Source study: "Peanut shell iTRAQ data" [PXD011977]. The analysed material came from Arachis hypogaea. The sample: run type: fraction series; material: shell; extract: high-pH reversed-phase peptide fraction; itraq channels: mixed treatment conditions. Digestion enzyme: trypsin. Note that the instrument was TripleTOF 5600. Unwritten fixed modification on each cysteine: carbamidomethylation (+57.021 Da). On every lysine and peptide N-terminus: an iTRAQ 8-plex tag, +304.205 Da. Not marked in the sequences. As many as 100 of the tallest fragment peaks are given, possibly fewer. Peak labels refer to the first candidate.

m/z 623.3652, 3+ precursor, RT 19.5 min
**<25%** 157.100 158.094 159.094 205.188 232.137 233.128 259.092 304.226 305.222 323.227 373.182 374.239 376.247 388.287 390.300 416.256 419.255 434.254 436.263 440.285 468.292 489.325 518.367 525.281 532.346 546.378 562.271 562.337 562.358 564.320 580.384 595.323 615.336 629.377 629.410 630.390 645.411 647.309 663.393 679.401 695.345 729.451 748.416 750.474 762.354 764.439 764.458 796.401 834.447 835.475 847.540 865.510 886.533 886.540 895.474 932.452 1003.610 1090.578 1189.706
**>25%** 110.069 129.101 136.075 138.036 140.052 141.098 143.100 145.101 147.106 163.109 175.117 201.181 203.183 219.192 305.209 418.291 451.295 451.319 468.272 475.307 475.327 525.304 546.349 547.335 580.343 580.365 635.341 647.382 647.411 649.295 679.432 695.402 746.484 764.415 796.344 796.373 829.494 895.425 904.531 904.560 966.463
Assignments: 451.32 -> y1 | 580.37 -> y2 | 679.43 -> y3 | 750.47 -> y4 | 865.51 -> y5 | 418.29 -> b1 | 475.33 -> b2 | 546.35 -> b3 | 647.41 -> b4 | 746.48 -> b5 | 847.54 -> b6 | 904.53 -> b7 | 1003.61 -> b8 | 562.36 -> y2-H2O | 829.49 -> b6-H2O | 886.53 -> b7-H2O | 390.30 -> a1 | 518.37 -> a3
Peptide: LGATVTGVDAVEK
Confidence: very strong
Runners-up: none found
Mods: only the fixed ones; Molecular formula: C68[13C]14H142N20[15N]2O26; Monoisotopic mass: 1867.0876 Da; Mass error: -7.4 ppm; Intensity explained: 19%; Backbone bonds with an ion: 12 of 12; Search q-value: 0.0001; From protein: Ubiquinone biosynthesis O-methyltransferase, mitochondrial (COQ3, A0A444YEY0); Protein positions: 134-146